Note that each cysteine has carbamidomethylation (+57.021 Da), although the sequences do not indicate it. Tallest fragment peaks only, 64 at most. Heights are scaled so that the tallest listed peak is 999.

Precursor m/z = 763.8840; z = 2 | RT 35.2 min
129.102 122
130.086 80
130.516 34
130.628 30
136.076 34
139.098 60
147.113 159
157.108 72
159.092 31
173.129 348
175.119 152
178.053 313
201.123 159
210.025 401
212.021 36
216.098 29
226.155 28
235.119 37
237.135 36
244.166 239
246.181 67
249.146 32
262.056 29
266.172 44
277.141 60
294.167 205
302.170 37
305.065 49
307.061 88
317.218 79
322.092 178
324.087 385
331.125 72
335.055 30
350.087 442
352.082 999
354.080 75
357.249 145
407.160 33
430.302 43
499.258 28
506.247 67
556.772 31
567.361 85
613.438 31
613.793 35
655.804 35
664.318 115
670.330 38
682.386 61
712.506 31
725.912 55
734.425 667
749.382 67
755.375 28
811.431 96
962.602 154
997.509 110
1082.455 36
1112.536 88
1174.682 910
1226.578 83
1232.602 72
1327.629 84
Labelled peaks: 147.113 -> y1+, 246.181 -> y2+, 317.218 -> y3+, 430.302 -> y4+, 567.361 -> y5+, 682.386 -> y6+, 811.431 -> y7+, 997.509 -> y8+, 499.258 -> y8++, 201.123 -> b2+, 302.170 -> b3+, 129.102 -> y1-H2O+, 130.086 -> y1-NH3+, 173.129 -> a2+, 755.375 -> prec-NH3++, 159.092 -> imm. W
Peptide matches:
- SLTNNWEDHLAVK [99%]
Formula: C67H103N19O22 | Protein: Putative heat shock protein HSP 90-alpha A5 (HSP90AA5P, Q58FG0) | Residues: 139-151 | Organism: Homo sapiens | Neutral mass: 1525.753 Da | Cleavage: one end was not made by the enzyme | Order not fixed by the main ion series: S1-L2

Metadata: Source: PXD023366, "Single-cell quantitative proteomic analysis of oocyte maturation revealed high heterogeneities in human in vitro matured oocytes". Sample: Homo sapiens. Recorded for this sample: material: oocyte (single cell); time: metaphase II; treatment: in vivo maturation. Protein digestion was performed with trypsin. Spectra were acquired by HCD fragmentation; the instrument was Q Exactive HF.